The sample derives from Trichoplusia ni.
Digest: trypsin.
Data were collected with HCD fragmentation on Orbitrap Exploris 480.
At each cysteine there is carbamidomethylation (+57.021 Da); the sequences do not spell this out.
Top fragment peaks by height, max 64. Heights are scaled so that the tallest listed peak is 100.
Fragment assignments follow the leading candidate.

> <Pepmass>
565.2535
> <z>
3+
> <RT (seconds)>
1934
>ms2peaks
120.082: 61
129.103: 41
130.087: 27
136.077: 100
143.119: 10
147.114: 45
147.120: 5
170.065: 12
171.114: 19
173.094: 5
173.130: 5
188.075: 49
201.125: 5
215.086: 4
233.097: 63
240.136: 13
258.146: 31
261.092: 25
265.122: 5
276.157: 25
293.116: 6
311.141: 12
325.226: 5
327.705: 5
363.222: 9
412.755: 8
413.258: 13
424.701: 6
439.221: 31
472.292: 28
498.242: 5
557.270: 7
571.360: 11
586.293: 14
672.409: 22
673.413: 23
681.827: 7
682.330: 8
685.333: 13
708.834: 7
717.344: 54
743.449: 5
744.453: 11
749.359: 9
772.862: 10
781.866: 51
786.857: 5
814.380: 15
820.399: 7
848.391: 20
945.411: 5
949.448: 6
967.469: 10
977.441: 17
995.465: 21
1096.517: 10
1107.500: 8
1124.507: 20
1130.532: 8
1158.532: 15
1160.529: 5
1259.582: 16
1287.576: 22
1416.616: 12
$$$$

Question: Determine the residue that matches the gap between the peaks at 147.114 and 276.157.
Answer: A residue mass of 129.043, that of glutamate (E), matches the observed gap of 129.043.

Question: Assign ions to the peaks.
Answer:
* 147.114 = y1
* 276.157 = y2
* 439.221 = y3
* 586.293 = y4
* 749.359 = y5
* 681.827 = y10^2
* 717.344 = y11^2
* 781.866 = y12^2
* 261.092 = b2
* 945.411 = b8
* 129.103 = y1-H2O
* 130.087 = y1-NH3
* 258.146 = y2-H2O
* 708.834 = y11-NH3^2
* 772.862 = y12-H2O^2
* 233.097 = a2
* 265.122 = int(YE-CO)
* 293.116 = int(YE)
* 311.141 = int(YF)
* 120.082 = immonium F
* 136.077 = immonium Y
* 682.330 = y10^2 13C

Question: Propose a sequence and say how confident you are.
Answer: MEAAREEQYFYEK
Estimated confidence: firm
Competing matches: none

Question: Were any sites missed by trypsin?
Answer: Count: 1. Location: after R5.

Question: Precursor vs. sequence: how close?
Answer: We calculate m/z 565.2557, so the error is -4.0 ppm.

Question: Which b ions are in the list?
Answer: b2 and b8.